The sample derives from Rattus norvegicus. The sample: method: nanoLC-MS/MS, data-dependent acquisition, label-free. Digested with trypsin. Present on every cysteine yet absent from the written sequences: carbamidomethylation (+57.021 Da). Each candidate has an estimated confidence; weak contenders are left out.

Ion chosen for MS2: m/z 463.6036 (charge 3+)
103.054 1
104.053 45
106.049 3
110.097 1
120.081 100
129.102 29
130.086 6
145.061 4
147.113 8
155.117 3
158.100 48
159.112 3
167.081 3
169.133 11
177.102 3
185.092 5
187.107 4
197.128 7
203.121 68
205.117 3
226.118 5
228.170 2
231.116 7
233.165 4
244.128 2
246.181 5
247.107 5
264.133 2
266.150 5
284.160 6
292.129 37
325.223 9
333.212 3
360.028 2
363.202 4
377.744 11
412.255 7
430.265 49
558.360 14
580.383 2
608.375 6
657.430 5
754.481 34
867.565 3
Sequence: MVSGFIPVKPSVK 0.99
Modified residues: none
Chemical formula: C65H109N15O16S
Monoisotopic mass: 1387.7897 Da
Precursor error: -0.6 ppm
Matched intensity: 86%
Observed mass: 1387.789 Da
Residues the ladder does not order: M1-V2, S3-F5
Assigned peaks: immonium F (120.081); a2+ (203.121); y4+ (430.265); immonium M (104.053); int. SGF (292.129); y7+ (754.481); y1-H2O+ (129.102); y5+ (558.360); int. PV-CO (169.133); y7++ (377.744); int. PVK (325.223); y1+ (147.113); y4-H2O+ (412.255); int. PV (197.128); b2+ (231.116); y1-NH3+ (130.086); int. PVKPSV (608.375); int. PSV (284.160); y2+ (246.181); int. PSV-H2O (266.150); int. PS (185.092); y6+ (657.430); int. VSG-H2O (226.118); int. VS (187.107); int. SG (145.061); y3+ (333.212); int. PS-H2O (167.081); int. VS-CO (159.112); y8+ (867.565); int. VSG (244.128); y2-H2O+ (228.170)